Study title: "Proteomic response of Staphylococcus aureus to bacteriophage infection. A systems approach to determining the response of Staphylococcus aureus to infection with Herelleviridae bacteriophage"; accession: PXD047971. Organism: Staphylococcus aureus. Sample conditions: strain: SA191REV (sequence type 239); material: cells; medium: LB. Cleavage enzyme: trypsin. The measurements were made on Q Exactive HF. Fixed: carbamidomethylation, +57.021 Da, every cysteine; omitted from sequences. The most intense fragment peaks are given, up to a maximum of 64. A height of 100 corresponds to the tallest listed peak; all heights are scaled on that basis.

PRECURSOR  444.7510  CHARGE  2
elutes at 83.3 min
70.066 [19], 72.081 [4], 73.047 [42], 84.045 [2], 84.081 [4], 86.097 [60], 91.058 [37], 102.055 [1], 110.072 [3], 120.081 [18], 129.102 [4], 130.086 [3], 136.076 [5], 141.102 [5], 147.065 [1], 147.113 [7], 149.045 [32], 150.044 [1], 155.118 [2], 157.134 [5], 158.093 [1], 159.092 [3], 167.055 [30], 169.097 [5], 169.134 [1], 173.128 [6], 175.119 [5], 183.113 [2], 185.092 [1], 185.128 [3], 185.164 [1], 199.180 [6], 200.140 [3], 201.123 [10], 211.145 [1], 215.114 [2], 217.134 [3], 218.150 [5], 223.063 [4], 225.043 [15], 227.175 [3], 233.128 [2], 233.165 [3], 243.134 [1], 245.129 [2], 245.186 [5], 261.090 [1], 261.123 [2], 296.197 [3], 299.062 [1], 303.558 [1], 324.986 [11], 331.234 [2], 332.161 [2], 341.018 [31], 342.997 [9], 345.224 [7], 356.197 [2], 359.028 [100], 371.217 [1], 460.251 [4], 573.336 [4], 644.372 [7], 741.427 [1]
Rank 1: FPAIDIGR - high
Mods: none; Formula: C41H65N11O11; Monoisotopic mass: 887.4865 Da; Share of listed intensity explained: 23%; Backbone bonds with an ion: 6 of 7; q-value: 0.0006; Termini: one end was not made by the enzyme
Fragment ions: 70.066: immonium P, 86.097: immonium L/I, 120.081: immonium F, 158.093: y1-NH3, 175.119: y1, 215.114: y2-NH3, 217.134: a2, 245.129: b2, 345.224: y3, 371.217: y7^2, 460.251: y4, 573.336: y5, 644.372: y6, 741.427: y7